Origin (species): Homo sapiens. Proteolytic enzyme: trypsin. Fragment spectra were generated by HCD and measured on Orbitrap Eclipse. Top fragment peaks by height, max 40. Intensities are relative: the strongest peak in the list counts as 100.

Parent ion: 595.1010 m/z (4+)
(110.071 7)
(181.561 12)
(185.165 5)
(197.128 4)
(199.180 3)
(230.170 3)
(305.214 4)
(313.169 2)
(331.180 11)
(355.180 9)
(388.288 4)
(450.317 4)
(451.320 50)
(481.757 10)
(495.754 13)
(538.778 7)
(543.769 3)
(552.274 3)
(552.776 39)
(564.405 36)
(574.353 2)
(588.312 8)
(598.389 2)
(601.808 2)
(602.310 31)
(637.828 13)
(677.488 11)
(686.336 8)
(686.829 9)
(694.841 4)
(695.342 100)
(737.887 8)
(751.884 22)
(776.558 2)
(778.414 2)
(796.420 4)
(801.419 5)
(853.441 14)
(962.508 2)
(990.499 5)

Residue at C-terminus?
Lysine, K.

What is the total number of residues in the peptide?
Peptide length = 17 residues.

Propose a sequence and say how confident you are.
(+304.21)-GTMTTGHNVADLVVILK(+304.21)
Posterior probability: 99%

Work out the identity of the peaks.
110.071,immonium H
305.214,cleaved tag
451.320,y_1
495.754,b_7^2+
543.769,b_8-H2O^2+
552.776,b_8^2+
564.405,y_2
602.310,b_9^2+
637.828,b_10^2+
677.488,y_3
686.336,b_11-H2O^2+
686.829,b_11-NH3^2+
695.342,b_11^2+
751.884,b_12^2+
776.558,y_4
778.414,b_5-H2O
796.420,b_5
801.419,b_13^2+
853.441,b_6
962.508,a_7
990.499,b_7